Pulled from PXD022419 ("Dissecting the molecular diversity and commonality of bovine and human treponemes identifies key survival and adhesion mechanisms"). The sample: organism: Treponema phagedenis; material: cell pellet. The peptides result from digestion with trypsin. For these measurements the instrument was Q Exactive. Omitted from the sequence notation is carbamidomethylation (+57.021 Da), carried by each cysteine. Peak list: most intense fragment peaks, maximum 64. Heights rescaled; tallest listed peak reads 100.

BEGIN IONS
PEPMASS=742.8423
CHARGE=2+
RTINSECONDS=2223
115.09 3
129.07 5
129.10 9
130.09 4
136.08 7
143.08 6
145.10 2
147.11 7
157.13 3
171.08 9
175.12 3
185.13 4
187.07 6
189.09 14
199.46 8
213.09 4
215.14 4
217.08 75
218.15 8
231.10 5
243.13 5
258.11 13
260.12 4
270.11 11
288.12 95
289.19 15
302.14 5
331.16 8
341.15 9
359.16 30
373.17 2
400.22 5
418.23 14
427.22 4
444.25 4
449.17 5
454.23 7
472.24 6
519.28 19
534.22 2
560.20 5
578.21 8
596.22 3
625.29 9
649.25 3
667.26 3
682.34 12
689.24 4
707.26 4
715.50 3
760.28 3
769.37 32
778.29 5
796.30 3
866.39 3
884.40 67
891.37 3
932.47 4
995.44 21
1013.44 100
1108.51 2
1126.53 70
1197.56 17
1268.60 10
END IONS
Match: TDAALEDSYTEAAK, 99%
Modified residues: none
Molecular formula: C62H97N15O27
Share of listed intensity explained: 88%
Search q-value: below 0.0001
Measured neutral mass: 1483.670 Da
Interpreted peaks:
ion	m/z
y_9	1013.44
b_3	288.12
b_2	217.08
y_10	1126.53
y_8	884.40
y_7	769.37
b_4	359.16
y_9-H2O	995.44
y_5	519.28
y_11	1197.56
y_3	289.19
a_2	189.09
y_4	418.23
int DAA	258.11
y_6	682.34
b_3-H2O	270.11
y_12	1268.60
b_4-H2O	341.15
y_1-H2O	129.10
a_4	331.16
y_2	218.15
y_1	147.11
imm(Y)	136.08
b_5-H2O	454.23
int AA	143.08
b_5	472.24
int DA	187.07
int TEA	302.14
int LE	243.13
y_4-H2O	400.22
int TE	231.10
int AL	185.13
a_5	444.25
int TE-H2O	213.09
int LE-CO	215.14
a_3	260.12
y_1-NH3	130.09
int AL-CO	157.13
int AA-CO	115.09
y_8-H2O	866.39
int TEAA	373.17
y_10-H2O	1108.51